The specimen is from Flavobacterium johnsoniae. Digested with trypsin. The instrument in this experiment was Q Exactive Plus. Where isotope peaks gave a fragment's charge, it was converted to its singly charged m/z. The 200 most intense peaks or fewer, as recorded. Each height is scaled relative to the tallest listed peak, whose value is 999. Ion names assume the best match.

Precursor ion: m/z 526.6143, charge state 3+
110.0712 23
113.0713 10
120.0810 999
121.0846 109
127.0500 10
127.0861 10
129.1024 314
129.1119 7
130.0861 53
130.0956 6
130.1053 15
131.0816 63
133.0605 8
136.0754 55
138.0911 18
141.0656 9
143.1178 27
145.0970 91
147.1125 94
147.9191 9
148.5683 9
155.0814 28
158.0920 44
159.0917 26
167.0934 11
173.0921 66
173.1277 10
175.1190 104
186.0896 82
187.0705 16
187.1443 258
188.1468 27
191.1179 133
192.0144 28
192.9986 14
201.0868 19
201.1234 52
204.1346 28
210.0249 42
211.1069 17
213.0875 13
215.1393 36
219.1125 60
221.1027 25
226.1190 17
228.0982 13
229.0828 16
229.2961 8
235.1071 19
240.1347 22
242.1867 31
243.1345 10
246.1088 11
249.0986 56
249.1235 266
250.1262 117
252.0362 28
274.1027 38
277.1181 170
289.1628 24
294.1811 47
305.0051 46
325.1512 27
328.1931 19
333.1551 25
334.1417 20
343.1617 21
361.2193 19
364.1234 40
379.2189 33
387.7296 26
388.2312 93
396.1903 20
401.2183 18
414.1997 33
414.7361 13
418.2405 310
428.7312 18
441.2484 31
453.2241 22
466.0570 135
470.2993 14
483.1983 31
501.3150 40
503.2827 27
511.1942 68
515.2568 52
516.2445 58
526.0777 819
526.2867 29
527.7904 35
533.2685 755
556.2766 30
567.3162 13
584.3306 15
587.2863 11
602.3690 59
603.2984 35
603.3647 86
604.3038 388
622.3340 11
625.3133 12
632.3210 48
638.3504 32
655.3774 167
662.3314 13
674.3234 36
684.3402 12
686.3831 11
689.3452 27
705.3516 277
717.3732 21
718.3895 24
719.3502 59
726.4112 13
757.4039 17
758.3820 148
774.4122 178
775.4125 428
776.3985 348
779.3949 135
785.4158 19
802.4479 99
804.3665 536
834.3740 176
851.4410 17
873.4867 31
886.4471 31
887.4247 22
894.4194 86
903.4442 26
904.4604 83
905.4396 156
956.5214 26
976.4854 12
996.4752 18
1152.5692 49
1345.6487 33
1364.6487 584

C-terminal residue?
Arginine, R.

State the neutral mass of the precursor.
The value is 1576.821 Da, the product of (m/z − 1.00728) and 3.

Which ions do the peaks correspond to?
120.0810 [imm. F] | 533.2685 [y5+] | 604.3038 [y6+] | 776.3985 [y8+] | 418.2405 [y4+] | 705.3516 [y7+] | 655.3774 [b6+] | 905.4396 [y9-H2O+] | 758.3820 [y8-H2O+] | 191.1179 [int. AF-CO] | 121.0846 [imm. F iso1] | 175.1190 [y1+] | 802.4479 [b7+] | 145.0970 [int. AT-CO] | 173.0921 [int. AT] | 219.1125 [int. AF] | 516.2445 [y5-NH3+] | 515.2568 [y5-H2O+] | 158.0920 [y1-NH3+] | 414.1997 [int. EVNA] | 638.3504 [b6-NH3+] | 873.4867 [b8+] | 242.1867 [b2+] | 155.0814 [int. AT-H2O] | 325.1512 [int. EVN-H2O] | 956.5214 [b9-H2O+] | 333.1551 [int. NAF] | 453.2241 [y9-H2O++] | 343.1617 [int. EVN] | 328.1931 [b6++] | 361.2193 [y3+] | 785.4158 [b7-NH3+] | 401.2183 [y4-NH3+] | 428.7312 [b8-NH3++] | 187.0705 [int. AD] | 470.2993 [b4+] | 567.3162 [b5-NH3+] | 976.4854 [y10-H2O+] | 129.1119 [imm. R]

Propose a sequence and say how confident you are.
LKEVNAFATADGSVR 99%

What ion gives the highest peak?
The annotation at m/z 120.0810 is imm. F, which stands for the immonium ion of phenylalanine.

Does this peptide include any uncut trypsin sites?
1 missed, following K2.